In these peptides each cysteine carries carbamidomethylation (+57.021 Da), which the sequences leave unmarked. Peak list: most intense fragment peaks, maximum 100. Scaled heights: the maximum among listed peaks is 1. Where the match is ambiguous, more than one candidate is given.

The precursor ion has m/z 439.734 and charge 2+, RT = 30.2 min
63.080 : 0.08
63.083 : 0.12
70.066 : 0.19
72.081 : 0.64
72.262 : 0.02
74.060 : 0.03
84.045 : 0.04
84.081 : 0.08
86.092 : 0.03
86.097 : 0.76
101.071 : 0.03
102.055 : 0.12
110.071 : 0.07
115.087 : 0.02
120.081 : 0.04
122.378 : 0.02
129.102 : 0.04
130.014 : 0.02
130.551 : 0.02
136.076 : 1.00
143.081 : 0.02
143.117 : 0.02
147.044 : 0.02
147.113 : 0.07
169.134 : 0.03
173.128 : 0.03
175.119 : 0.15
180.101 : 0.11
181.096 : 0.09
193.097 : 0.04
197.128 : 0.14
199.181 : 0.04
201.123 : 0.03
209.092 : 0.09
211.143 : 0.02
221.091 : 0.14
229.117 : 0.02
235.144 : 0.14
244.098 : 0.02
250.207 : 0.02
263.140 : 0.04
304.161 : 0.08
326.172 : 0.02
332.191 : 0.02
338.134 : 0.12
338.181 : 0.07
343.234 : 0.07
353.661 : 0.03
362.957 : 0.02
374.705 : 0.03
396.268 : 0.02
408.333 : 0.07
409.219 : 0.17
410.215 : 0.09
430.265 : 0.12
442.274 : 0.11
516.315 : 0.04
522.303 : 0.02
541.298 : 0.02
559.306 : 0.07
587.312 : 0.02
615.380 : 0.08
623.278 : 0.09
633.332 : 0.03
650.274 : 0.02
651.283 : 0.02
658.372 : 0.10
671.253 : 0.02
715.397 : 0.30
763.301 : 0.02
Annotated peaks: 147.113: y(1) +K, 343.234: y(3) +PV, 430.265: y(4) +S, 559.306: y(5) +E, 658.372: y(6) +V, 715.397: y(7) +G, 221.091: b(2) +YG, 129.102: y(1)-H2O, 541.298: y(5)-H2O, 193.097: a(2), 169.134: internal-PV-CO, 197.128: internal-PV, 201.123: internal-VE-CO, 229.117: internal-VE, 70.066: imm(P), 72.081: imm(V), 84.045: imm(E-H2O), 84.081: imm(K-NH3), 102.055: imm(E), 136.076: imm(Y)
Proposed peptides:
* YGVESPVK | 99%
Modified residues: none
Calculated monoisotopic mass: 877.4545 Da
Explained intensity: 50%
Bond coverage: 6 of 7
Protein match: Argininosuccinate synthase (argG, P77973)
Residues: 164-171
Precursor neutral mass: 877.453 Da
Order not shown by the fragments: P6-V7

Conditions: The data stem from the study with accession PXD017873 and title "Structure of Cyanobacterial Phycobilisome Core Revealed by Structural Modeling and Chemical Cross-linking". Material from Synechocystis sp. PCC 6803 substr. GT-S was analysed. Experimental condition: treatment: BS3 chemical cross-linking. Proteolysis was carried out with trypsin. Acquired on Q Exactive HF.